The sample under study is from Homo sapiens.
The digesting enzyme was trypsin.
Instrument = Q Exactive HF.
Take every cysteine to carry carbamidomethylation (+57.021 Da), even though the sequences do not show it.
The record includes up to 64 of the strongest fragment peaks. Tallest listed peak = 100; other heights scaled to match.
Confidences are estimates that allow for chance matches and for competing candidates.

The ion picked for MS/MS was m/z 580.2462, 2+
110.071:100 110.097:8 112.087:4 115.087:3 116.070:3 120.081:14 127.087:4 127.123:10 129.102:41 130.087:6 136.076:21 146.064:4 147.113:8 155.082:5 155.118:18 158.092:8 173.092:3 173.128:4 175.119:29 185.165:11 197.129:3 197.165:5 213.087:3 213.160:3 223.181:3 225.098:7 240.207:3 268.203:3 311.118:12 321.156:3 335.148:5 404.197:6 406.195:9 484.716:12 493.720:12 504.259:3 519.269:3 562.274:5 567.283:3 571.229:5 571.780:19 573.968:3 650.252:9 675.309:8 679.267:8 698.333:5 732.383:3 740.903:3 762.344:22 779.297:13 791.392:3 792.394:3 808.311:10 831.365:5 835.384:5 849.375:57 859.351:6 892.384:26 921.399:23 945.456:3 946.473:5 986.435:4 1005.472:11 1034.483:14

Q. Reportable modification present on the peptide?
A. Yes, the peptide bears acetylation on the N-terminus.

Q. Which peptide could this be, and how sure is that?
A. [Acetyl]-MHSSSYSYR, very strong, 99%

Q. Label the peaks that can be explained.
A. 110.071 is immonium H | 112.087 is immonium R-NH3 | 136.076 is immonium Y | 146.064 is a1 | 158.092 is y1-NH3 | 175.119 is y1 | 225.098 is int HS | 311.118 is b2 | 321.156 is y2-NH3 | 484.716 is y8-H2O(2+) | 493.720 is y8(2+) | 675.309 is y5 | 762.344 is y6 | 831.365 is y7-H2O | 849.375 is y7 | 986.435 is y8

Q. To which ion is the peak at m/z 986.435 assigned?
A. m/z 986.435 is due to y8, that is, the last 8 residues (HSSSYSYR), charge 1+.

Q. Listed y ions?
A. y1, y5, y6, y7 and y8.

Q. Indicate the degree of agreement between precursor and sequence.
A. The m/z should be 580.2455 in theory, so the error is +1.2 ppm.